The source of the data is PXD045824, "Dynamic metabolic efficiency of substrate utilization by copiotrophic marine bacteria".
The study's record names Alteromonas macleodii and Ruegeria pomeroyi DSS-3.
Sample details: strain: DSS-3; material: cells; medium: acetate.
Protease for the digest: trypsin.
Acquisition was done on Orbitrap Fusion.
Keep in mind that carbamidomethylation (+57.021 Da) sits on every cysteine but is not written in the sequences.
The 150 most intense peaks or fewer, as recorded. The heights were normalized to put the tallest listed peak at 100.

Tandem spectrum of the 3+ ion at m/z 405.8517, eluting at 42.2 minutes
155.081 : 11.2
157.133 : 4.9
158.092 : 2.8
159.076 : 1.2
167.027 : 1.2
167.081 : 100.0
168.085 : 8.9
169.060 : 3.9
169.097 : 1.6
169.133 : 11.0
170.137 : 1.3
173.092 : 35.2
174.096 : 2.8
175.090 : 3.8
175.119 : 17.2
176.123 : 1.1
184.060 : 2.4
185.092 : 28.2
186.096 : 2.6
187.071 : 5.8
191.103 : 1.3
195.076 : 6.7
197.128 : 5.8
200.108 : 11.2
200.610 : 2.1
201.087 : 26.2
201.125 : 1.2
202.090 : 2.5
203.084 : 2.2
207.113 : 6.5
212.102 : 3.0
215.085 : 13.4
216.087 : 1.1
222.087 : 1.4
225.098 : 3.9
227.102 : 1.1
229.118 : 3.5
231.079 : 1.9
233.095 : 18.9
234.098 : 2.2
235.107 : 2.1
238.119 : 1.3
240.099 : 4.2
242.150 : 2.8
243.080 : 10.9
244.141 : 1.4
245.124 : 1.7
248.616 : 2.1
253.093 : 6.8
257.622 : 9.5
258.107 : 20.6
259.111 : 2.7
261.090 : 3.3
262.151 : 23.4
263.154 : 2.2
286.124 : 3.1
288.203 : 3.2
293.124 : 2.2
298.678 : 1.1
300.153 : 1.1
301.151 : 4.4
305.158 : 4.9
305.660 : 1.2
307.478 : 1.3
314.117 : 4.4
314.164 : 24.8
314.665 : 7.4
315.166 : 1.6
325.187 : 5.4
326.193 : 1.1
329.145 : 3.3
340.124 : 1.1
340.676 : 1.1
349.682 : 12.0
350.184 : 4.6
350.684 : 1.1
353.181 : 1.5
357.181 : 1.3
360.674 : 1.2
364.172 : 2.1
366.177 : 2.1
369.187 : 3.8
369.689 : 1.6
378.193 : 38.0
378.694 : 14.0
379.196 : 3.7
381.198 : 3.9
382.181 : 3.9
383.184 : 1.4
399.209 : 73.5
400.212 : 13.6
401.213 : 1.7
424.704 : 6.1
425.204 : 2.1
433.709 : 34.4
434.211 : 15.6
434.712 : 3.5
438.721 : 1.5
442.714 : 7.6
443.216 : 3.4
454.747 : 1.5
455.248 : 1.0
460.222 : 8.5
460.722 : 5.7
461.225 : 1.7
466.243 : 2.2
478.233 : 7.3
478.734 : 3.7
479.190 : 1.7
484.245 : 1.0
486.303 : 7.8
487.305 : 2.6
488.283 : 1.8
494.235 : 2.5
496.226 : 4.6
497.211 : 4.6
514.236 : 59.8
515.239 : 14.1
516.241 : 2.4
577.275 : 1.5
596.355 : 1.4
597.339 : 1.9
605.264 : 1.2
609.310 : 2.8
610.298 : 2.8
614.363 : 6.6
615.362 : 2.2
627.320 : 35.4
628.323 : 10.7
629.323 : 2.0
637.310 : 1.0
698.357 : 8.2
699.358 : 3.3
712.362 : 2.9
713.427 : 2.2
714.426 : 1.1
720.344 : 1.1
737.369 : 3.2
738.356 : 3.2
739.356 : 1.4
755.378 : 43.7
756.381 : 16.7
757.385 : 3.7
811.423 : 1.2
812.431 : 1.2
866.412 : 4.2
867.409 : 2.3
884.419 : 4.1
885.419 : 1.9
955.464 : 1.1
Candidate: EMAEGALDHSR (99%)
PTMs: none; Calculated mass: 1214.5350 Da; Precursor error: -1.4 ppm; Source protein: Competence/damage-inducible protein CinA domain protein (SPO2092, Q5LRN3); Protein positions: 78-88; Taxon: Ruegeria pomeroyi; Order not shown by the fragments: E1-M2
Marked peaks:
158.092: y1-NH3
159.076: int. EG-CO
169.060: int. EG-H2O
173.092: int. AE-CO
174.096: int. AE-CO M+1
175.090: int. MA-CO
175.119: y1
176.123: y1 M+1
187.071: int. EG
191.103: y3-H2O^2
200.108: y3^2
200.610: y3^2 M+1
201.087: int. AE
201.125: int. LD-CO
202.090: int. AE M+1
203.084: int. MA
225.098: int. HS
229.118: int. LD
233.095: a2
234.098: a2 M+1
240.099: int. AEG-H2O
242.150: int. GAL
243.080: b2-H2O
244.141: y2-H2O
245.124: y2-NH3
248.616: y4-H2O^2
253.093: int. DH
257.622: y4^2
258.107: int. AEG
259.111: int. AEG M+1
261.090: b2
262.151: y2
263.154: y2 M+1
300.153: int. ALD
305.158: y5-H2O^2
305.660: y5-H2O^2 M+1
314.117: b3-H2O
314.164: y5^2
314.665: y5^2 M+1
315.166: y5^2 M+2
329.145: int. AEGA
340.124: int. DHS
340.676: y6-H2O^2
349.682: y6^2
350.184: y6^2 M+1
350.684: y6^2 M+2
366.177: int. LDH
369.187: y7-H2O^2
369.689: y7-H2O^2 M+1
378.193: y7^2
378.694: y7^2 M+1
379.196: y7^2 M+2
381.198: y3-H2O
382.181: y3-NH3
383.184: y3-NH3 M+1
399.209: y3
400.212: y3 M+1
401.213: y3 M+2
433.709: y8-H2O^2
434.211: y8-H2O^2 M+1
434.712: y8-H2O^2 M+2
442.714: y8^2
443.216: y8^2 M+1
478.233: y9^2
478.734: y9^2 M+1
496.226: y4-H2O
497.211: y4-NH3
514.236: y4
515.239: y4 M+1
516.241: y4 M+2
609.310: y5-H2O
610.298: y5-NH3
627.320: y5
628.323: y5 M+1
629.323: y5 M+2
698.357: y6
699.358: y6 M+1
737.369: y7-H2O
738.356: y7-NH3
739.356: y7-NH3 M+1
755.378: y7
756.381: y7 M+1
757.385: y7 M+2
866.412: y8-H2O
867.409: y8-H2O M+1
884.419: y8
885.419: y8 M+1
955.464: y9